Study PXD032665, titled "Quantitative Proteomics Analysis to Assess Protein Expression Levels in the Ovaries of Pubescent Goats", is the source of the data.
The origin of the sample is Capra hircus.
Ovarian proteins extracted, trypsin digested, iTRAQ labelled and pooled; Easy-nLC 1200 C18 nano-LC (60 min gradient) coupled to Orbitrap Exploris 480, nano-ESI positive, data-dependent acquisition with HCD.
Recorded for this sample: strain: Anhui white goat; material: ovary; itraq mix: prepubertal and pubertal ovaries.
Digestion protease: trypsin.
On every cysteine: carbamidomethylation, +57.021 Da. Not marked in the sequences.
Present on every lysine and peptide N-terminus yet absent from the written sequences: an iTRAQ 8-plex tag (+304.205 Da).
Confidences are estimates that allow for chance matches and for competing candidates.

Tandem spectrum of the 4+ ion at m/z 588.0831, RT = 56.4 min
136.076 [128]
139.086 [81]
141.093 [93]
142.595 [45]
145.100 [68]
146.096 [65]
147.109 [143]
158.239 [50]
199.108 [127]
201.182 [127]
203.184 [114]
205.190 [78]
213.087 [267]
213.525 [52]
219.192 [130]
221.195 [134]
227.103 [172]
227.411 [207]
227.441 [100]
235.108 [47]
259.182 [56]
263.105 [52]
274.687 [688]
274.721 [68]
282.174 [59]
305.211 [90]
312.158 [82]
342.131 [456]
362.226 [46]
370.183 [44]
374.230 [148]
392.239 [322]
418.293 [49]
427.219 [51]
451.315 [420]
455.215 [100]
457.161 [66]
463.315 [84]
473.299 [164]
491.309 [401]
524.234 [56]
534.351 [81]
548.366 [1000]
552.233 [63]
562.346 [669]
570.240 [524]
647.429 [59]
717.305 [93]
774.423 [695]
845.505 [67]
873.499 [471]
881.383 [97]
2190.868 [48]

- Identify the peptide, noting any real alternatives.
  SVAPDVPEDLDFLVPK
Posterior probability: 0.99

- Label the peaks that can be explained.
  199.108 is int(PE-CO), 213.087 is int(PD), 227.103 is int(PE), 274.687 is y2++, 305.211 is intact tag, 392.239 is b1+, 451.315 is y1+, 463.315 is a2+, 473.299 is b2-H2O+, 491.309 is b2+, 534.351 is a3+, 548.366 is y2+, 562.346 is b3+, 570.240 is int(PEDLD), 647.429 is y3+, 717.305 is int(PEDLDF), 774.423 is b5+, 873.499 is b6+

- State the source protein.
  Zinc finger protein 638 (A0A8C2S6Q6), residues 1786 to 1801 (other genes whose proteins hold it: 4).

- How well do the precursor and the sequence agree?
  Calculated m/z: 588.0845; error: -2.4 ppm.

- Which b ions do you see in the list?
  b1, b2, b3, b5 and b6.